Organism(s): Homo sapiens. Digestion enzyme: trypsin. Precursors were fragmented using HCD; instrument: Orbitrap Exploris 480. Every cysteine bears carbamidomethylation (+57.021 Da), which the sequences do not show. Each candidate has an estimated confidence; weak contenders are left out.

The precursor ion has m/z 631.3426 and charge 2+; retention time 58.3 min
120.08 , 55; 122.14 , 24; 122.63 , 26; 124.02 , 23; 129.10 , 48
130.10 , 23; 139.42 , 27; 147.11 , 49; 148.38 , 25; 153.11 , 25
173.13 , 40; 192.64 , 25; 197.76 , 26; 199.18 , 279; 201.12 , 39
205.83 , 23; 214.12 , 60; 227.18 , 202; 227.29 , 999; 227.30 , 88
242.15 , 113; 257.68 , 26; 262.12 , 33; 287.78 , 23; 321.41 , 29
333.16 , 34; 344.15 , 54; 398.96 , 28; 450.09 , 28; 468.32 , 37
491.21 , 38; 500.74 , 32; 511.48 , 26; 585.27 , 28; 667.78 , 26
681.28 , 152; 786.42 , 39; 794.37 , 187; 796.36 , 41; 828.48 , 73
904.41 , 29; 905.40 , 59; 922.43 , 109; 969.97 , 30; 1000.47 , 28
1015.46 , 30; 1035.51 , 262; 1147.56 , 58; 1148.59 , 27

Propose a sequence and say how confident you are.
LIIQIW[Trp->Kynurenin]DNDK
Conf.: 0.90
Also possible: -

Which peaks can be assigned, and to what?
147.11 is y1, 491.21 is y4, 681.28 is y5, 794.37 is y6, 922.43 is y7, 1035.51 is y8, 1148.59 is y9, 227.18 is b2, 468.32 is b4, 129.10 is y1-H2O, 904.41 is y7-H2O, 905.40 is y7-NH3, 199.18 is a2